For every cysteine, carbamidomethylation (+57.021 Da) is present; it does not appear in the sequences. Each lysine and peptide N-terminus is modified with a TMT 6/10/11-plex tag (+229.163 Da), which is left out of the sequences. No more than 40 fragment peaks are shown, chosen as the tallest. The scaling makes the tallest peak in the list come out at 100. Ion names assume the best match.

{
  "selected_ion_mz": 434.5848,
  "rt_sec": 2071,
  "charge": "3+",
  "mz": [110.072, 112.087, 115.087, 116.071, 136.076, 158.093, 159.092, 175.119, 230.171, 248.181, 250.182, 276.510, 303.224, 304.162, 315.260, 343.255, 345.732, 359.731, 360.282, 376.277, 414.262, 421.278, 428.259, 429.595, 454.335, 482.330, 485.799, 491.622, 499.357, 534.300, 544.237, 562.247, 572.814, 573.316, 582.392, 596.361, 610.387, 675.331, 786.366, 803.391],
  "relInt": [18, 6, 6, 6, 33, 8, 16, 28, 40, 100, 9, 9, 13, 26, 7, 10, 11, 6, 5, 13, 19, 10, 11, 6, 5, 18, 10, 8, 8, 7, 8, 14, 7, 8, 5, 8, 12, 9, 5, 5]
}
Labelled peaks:
112.087,R-NH3 immonium
158.093,y1-NH3
175.119,y1
230.171,intact tag
250.182,b2 2+
304.162,y2
315.260,a1
343.255,b1
482.330,b2-NH3
499.357,b2
544.237,y4-H2O
562.247,y4
610.387,b3-NH3
675.331,y5
786.366,y6-NH3
803.391,y6
Candidate: LRQLEEER - 99%
Elemental formula: C52[13C]4H97N16[15N]O18
Calculated mass: 1300.7302 Da
Matched intensity: 39%
Backbone bonds with an ion: 6 of 7
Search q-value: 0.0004
Species: Homo sapiens
Neutral mass: 1300.733 Da
Order taken from the database: none

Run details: Taxonomy: Homo sapiens. The study screens proteins in lower extremity arteries from patients with type 2 diabetes and from non-diabetic controls to find therapeutic targets for diabetic vascular complications. Three diabetic and three control artery samples, obtained at amputation, were labelled with a 6-plex TMT and measured together in repeated injections. Sample conditions: material: lower extremity artery. Protein cleavage by trypsin. Run on TripleTOF 5600, fragmented with HCD.